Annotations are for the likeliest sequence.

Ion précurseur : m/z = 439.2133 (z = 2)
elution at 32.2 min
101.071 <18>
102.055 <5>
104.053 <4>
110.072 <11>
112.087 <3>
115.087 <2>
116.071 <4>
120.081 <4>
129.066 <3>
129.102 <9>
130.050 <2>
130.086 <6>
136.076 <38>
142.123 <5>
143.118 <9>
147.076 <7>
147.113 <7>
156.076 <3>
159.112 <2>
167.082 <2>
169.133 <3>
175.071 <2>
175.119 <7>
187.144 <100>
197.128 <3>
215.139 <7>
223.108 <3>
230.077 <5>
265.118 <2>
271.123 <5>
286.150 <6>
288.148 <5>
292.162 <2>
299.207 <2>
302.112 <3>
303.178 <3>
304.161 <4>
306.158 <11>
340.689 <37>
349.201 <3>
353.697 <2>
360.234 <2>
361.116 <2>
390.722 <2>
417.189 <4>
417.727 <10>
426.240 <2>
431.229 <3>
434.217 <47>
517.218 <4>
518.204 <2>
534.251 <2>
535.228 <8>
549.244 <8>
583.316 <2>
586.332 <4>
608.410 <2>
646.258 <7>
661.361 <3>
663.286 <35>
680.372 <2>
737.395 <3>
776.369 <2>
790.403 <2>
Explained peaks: 101.071 imm Q; 104.053 imm M; 112.087 imm R-17; 129.066 y1-18; 130.050 y1-17; 147.076 y1; 187.144 a2; 197.128 b2-18; 215.139 b2; 230.077 int ND; 286.150 y2-17; 288.148 int MR; 303.178 y2; 361.116 int NDM; 417.189 y3-17; 434.217 y3; 517.218 int NDMR; 549.244 y4; 646.258 y5-17; 663.286 y5; 776.369 y6
Ranked matches:
- TLNDMRQ (firm, 99%)
Mods: none
Monoisotopic mass: 876.4124 Da
Intensity explained: 53%
Bonds covered: 6 of 6
Protein match: Keratin, type I cytoskeletal 9 (KRT9, P35527)
Protein's organism: Homo sapiens
Neutral mass: 876.412 Da
Stretches of unproven order: none

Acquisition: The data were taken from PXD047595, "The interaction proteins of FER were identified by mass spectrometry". Sample source (organism): Arabidopsis thaliana. Proteins were digested with trypsin. Acquisition details: instrument Q Exactive Plus, fragmentation HCD.